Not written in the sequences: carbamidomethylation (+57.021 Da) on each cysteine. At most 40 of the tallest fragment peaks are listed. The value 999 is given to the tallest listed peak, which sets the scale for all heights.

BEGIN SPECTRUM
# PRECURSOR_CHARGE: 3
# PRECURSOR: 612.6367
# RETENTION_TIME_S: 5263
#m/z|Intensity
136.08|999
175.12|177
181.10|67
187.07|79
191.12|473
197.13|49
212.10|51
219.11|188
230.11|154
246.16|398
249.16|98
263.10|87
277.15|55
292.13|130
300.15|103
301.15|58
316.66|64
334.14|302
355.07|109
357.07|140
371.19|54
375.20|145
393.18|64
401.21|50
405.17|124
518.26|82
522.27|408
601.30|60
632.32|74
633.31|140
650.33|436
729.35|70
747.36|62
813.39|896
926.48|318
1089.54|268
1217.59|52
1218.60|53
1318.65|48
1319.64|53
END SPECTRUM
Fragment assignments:
175.12 y_1 +R
246.16 y_2 +A
375.20 y_3 +E
522.27 y_4 +F
650.33 y_5 +Q
813.39 y_6 +Y
926.48 y_7 +L
1089.54 y_8 +Y
1217.59 y_9 +Q
1318.65 y_10 +T
219.11 b_2 +AF
334.14 b_3 +D
518.26 b_5 +AL
747.36 b_7 +TQ
632.32 y_5-H2O
633.31 y_5-NH3
316.66 y_5-H2O 2+
601.30 b_6-H2O
729.35 b_7-H2O
191.12 a_2
187.07 internal-DA
212.10 internal-TQ-H2O
230.11 internal-TQ
249.16 internal-YL-CO
263.10 internal-FD
277.15 internal-YL
292.13 internal-QY
300.15 internal-DAL
393.18 internal-TQY
401.21 internal-DALT
136.08 immonium Y
1218.60 y_9 isotope
Matches:
1. AFDALTQYLYQFEAR	near certain
Mods: none
Chemical formula: C86H122N20O25
Theoretical neutral mass: 1834.8890 Da
Precursor error: -0.4 ppm
Intensity explained: 91%
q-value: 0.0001
Source protein: Sushi, von Willebrand factor type A, EGF and pentraxin domain-containing protein 1 (DPMN_082738, A0A9D3Y9T2)
Organism: Dreissena polymorpha
Measured neutral mass: 1834.888 Da
Stretches of unproven order: A1-F2, A4-L5

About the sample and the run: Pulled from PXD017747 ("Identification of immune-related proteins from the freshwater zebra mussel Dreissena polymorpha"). The sample is from Dreissena polymorpha. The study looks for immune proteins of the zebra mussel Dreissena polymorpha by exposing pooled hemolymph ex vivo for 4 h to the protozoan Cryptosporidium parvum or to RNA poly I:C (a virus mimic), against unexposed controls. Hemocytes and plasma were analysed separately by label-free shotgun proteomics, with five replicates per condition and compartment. The sample was digested using trypsin. The measurements were made on Q Exactive HF.